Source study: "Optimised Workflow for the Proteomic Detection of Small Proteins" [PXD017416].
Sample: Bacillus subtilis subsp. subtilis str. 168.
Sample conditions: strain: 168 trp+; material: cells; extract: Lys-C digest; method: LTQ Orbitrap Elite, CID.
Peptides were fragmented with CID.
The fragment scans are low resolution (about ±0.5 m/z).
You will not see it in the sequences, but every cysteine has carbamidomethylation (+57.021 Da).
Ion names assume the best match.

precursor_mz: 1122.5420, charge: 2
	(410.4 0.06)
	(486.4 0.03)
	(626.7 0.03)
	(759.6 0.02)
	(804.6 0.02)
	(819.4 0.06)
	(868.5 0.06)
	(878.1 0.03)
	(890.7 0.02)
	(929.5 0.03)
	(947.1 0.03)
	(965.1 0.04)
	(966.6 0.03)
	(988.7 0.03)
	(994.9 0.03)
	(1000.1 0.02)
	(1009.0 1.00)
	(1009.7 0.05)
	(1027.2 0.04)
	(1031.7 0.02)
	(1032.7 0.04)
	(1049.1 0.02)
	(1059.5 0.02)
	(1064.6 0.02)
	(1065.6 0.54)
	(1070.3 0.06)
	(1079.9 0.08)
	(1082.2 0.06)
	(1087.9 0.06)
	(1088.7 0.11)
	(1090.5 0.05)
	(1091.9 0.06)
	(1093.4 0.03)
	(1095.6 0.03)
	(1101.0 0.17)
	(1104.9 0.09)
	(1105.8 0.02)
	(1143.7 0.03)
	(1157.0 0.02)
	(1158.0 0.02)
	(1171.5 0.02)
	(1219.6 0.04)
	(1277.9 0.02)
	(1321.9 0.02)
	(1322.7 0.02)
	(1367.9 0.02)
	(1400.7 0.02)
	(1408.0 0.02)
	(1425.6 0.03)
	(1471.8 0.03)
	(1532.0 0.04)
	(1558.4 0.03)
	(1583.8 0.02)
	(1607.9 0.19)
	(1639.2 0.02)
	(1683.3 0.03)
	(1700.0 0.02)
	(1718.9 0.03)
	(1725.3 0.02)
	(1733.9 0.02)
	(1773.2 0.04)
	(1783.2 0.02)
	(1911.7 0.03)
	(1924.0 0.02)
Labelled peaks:
y4 486.4
y7 819.4
y10 1088.7
y11 1219.6
y14 1607.9
y15^2 868.5
y18^2 1009.0
y19^2 1065.6
y15-17 1718.9
Top hit: [Carbamyl]-AIPAIQPYQMPTASDMPQNK [40%]
Precursor neutral mass: 2243.069 Da